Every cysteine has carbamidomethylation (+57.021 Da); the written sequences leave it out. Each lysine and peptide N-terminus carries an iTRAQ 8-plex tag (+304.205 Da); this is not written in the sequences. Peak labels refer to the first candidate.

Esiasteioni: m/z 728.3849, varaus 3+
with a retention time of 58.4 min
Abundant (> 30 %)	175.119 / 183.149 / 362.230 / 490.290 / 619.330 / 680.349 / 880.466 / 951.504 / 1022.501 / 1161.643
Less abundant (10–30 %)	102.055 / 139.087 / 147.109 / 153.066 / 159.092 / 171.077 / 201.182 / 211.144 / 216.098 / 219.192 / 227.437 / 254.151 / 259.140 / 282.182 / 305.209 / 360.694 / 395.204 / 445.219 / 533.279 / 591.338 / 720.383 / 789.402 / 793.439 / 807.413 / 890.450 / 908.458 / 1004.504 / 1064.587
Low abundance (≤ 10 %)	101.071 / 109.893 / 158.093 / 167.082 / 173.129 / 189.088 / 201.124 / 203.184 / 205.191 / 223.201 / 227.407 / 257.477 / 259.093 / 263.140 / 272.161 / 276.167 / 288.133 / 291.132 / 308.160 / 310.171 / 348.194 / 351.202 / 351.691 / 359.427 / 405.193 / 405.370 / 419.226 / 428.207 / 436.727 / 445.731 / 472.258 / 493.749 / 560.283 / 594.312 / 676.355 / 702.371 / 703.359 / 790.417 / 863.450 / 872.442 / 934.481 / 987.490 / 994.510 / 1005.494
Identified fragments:
y1+: 175.119
y2+: 276.167
y4+: 533.279
y5+: 680.349
y6+: 793.439
y7+: 880.466
y8+: 951.504
y9+: 1064.587
y10+: 1161.643
b1+: 362.230
b2+: 490.290
b3+: 619.330
b4+: 720.383
b5+: 807.413
b6+: 908.458
b7+: 1022.501
y1-NH3+: 158.093
y2-NH3+: 259.140
y3-NH3+: 445.219
y7-NH3+: 863.450
y8-NH3+: 934.481
b4-H2O+: 702.371
b4-NH3+: 703.359
b5-H2O+: 789.402
b6-H2O+: 890.450
b7-H2O+: 1004.504
b7-NH3+: 1005.494
a3+: 591.338
a7+: 994.510
int. TS-H2O: 171.077
int. SI-CO: 173.129
int. PI-CO: 183.149
int. TS: 189.088
int. SI: 201.124
int. PI: 211.144
int. TN: 216.098
int. IAS-H2O: 254.151
int. IAS: 272.161
int. PIA: 282.182
int. WT: 288.133
int. SIF: 348.194
int. FAW: 405.193
int. ASIF: 419.226
Imm-Q: 101.071
Imm-E: 102.055
Imm-W: 159.092
whole tag: 305.209
First choice: GQETSTNPIASIFAWTR - 99%
Precursor mass error: +0.2 ppm; Intensity explained: 77%; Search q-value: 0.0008; Measured neutral mass: 2182.133 Da; Residues whose order the peaks leave open: A14-W15

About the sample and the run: The biological material was derived from Capra hircus. The sample: strain: Anhui white goat; material: ovary; itraq mix: prepubertal and pubertal ovaries. The protease used was trypsin. Mass spectrometer used: Q Exactive HF.